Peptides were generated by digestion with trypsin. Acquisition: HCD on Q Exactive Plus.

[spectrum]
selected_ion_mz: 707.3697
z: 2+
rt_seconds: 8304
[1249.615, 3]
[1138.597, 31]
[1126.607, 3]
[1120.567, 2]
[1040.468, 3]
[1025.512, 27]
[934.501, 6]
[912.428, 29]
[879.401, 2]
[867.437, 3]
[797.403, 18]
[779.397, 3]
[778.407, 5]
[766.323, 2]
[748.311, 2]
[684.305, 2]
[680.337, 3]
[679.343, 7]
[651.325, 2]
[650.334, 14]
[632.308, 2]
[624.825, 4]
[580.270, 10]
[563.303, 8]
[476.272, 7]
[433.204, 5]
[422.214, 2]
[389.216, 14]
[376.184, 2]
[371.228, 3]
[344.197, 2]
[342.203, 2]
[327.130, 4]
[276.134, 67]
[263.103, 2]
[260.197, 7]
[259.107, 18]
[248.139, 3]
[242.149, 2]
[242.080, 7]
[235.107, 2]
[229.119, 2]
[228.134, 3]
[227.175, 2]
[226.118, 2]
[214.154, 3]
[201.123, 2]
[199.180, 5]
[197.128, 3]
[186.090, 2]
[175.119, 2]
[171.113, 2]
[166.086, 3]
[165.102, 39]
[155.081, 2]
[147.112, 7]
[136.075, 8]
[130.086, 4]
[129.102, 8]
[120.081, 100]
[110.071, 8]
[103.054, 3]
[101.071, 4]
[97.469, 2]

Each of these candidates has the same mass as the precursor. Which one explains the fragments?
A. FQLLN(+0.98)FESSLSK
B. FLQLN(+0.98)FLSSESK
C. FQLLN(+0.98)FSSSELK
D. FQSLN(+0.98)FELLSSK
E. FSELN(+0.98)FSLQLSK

Which one? C, FQLLN(+0.98)FSSSELK. Series b and y, matched ions: 8 for A, 6 for B, 10 for C, 3 for D and 2 for E.

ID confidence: near certain
Peaks accounted for: 101.07 is Imm-Q; 120.08 is Imm-F; 129.10 is y1-18; 130.09 is y1-17; 147.11 is y1; 199.18 is LL-28 internal; 201.12 is LN(+0.98)-28 internal; 214.15 is QL-28 internal; 227.18 is LL internal; 229.12 is LN(+0.98) internal; 235.11 is FS internal; 242.15 is QL internal; 248.14 is a2; 259.11 is b2-17; 260.20 is y2; 263.10 is N(+0.98)F internal; 276.13 is b2; 342.20 is LLN(+0.98) internal; 371.23 is y3-18; 376.18 is LN(+0.98)F internal; 389.22 is b3; 476.27 is y4; 563.30 is y5; 624.83 is y11-18(2+); 650.33 is y6; 779.40 is y7-18; 797.40 is y7; 912.43 is y8; 1138.60 is y10; 1249.62 is b11-18